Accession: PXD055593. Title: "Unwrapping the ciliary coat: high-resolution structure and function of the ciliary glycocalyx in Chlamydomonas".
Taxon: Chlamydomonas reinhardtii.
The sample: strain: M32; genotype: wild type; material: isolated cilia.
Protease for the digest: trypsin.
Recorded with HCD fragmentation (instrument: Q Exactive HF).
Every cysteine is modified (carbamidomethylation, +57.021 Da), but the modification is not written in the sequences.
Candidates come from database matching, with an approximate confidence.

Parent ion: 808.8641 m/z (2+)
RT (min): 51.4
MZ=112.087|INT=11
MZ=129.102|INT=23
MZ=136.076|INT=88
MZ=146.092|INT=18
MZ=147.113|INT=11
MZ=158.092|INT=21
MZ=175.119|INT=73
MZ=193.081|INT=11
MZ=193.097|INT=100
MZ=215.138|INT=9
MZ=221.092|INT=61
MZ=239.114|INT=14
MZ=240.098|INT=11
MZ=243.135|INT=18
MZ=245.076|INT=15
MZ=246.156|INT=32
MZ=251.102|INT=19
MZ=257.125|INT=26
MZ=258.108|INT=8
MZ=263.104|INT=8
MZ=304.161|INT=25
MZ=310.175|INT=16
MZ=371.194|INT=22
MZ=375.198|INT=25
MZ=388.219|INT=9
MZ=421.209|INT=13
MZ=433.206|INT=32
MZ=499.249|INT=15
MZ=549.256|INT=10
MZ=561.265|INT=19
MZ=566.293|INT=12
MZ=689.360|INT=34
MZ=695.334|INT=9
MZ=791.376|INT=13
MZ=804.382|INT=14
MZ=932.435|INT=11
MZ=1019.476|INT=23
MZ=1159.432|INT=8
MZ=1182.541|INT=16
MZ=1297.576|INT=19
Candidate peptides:
#1 GYVDYSQDKADEAR, 99%
Modified residues: none | Elemental formula: C68H101N19O27 | Error: +1.4 ppm | Intensity explained: 63% | Backbone bonds with an ion: 11 of 13 | From protein: EF-hand domain-containing protein (CHLRE_10g466650v5, A8I1S7) | Residues: 258-271 | Taxon: Chlamydomonas reinhardtii | Observed mass: 1615.714 Da
Identified fragments:
MZ=112.087|INT=11 <immonium R-NH3>
MZ=129.102|INT=23 <?>
MZ=136.076|INT=88 <immonium Y>
MZ=146.092|INT=18 <?>
MZ=147.113|INT=11 <?>
MZ=158.092|INT=21 <y1-NH3+>
MZ=175.119|INT=73 <y1+>
MZ=193.081|INT=11 <?>
MZ=193.097|INT=100 <a2+>
MZ=215.138|INT=9 <?>
MZ=221.092|INT=61 <b2+>
MZ=239.114|INT=14 <?>
MZ=240.098|INT=11 <?>
MZ=243.135|INT=18 <?>
MZ=245.076|INT=15 <internal DE>
MZ=246.156|INT=32 <y2+>
MZ=251.102|INT=19 <internal YS>
MZ=257.125|INT=26 <?>
MZ=258.108|INT=8 <?>
MZ=263.104|INT=8 <?>
MZ=304.161|INT=25 <?>
MZ=310.175|INT=16 <?>
MZ=371.194|INT=22 <?>
MZ=375.198|INT=25 <y3+>
MZ=388.219|INT=9 <?>
MZ=421.209|INT=13 <?>
MZ=433.206|INT=32 <?>
MZ=499.249|INT=15 <?>
MZ=549.256|INT=10 <?>
MZ=561.265|INT=19 <y5+>
MZ=566.293|INT=12 <?>
MZ=689.360|INT=34 <y6+>
MZ=695.334|INT=9 <?>
MZ=791.376|INT=13 <?>
MZ=804.382|INT=14 <y7+>
MZ=932.435|INT=11 <y8+>
MZ=1019.476|INT=23 <y9+>
MZ=1159.432|INT=8 <?>
MZ=1182.541|INT=16 <y10+>
MZ=1297.576|INT=19 <y11+>